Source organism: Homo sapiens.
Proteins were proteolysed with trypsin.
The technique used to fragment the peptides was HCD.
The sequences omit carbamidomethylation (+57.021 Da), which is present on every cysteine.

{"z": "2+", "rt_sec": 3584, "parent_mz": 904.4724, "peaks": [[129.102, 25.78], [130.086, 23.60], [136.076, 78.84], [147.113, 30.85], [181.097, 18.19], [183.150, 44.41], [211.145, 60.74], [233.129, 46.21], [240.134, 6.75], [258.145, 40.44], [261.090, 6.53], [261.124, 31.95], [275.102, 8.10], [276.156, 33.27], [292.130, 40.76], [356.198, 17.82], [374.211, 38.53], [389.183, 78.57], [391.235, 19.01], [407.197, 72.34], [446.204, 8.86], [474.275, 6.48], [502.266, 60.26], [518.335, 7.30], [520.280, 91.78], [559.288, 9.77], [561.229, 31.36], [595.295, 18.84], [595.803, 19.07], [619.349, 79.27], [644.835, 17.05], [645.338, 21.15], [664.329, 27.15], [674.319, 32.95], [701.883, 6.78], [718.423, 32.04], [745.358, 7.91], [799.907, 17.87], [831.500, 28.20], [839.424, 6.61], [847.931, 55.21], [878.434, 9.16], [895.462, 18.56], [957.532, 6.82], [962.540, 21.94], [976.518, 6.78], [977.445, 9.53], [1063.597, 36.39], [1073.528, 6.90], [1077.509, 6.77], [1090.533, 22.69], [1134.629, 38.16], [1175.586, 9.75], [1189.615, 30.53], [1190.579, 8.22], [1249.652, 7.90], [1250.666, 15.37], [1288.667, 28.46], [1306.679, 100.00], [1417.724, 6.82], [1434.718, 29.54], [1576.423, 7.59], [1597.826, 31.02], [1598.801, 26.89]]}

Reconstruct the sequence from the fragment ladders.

For precursor m/z 904.4724 and charge 2+: neutral mass 1806.930 Da.

For the y series, read from the C-terminus and start from water plus a proton (19.018):
y1 147.113: +128.095 = K
y2 276.156: +129.043 = E
y3 407.197: +131.041 = M
y4 520.280: +113.083 = L/I
y5 619.349: +99.069 = V
y6 718.423: +99.074 = V
y7 831.500: +113.077 = L/I
y8 962.540: +131.040 = M
y9 1063.597: +101.057 = T
y10 1134.629: +71.032 = A
y11 1249.652: +115.023 = maybe D
y12 1306.679: +57.027 = G
y13 1434.718: +128.039 = Q
Intact peptide (MH+) less the final y ion: 373.22 = a gap, left open

b series read N-terminus first; origin at a proton (1.007):
b2 211.145: +210.138 = a gap consistent with L/I + P
b3 374.211: +163.066 = Y
b4 502.266: +128.055 = Q
b5 559.288: +57.022 = G
b6 674.319: +115.031 = maybe D
b7 745.358: +71.039 = A
b9 977.445: +232.087 = a gap consistent with M + T
b10 1090.533: +113.088 = L/I
b11 1189.615: +99.082 = V
b12 1288.667: +99.052 = V

From these steps alone: [210.138]YQG[115.031]ATMLVVLMEK. Each L may be isoleucine.

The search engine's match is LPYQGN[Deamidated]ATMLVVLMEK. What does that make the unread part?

210.138 = LP (calculated 210.137)
115.031 = N[Deamidated] (calculated 115.027)
The peptide's calculated mass is 1806.926 Da.

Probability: 99%
Peak annotations: 129.102 y1-H2O, 130.086 y1-NH3, 136.076 Y immonium, 147.113 y1, 183.150 a2, 211.145 b2, 233.129 PY-CO internal, 258.145 y2-H2O, 261.090 ME internal, 261.124 PY internal, 276.156 y2, 292.130 YQ internal, 356.198 b3-H2O, 374.211 b3, 389.183 y3-H2O, 407.197 y3, 446.204 PYQG internal, 474.275 a4, 502.266 b4, 520.280 y4, 559.288 b5, 561.229 PYQGN[Deamidated] internal, 619.349 y5, 644.835 y12-H2O²⁺, 645.338 y12-NH3²⁺, 674.319 b6, 718.423 y6, 745.358 b7, 831.500 y7, 839.424 y15-NH3²⁺, 847.931 y15²⁺, 895.462 p-H2O²⁺, 962.540 y8, 977.445 b9, 1063.597 y9, 1090.533 b10, 1134.629 y10, 1189.615 b11, 1249.652 y11, 1288.667 b12, 1306.679 y12, 1417.724 y13-NH3, 1434.718 y13, 1597.826 y14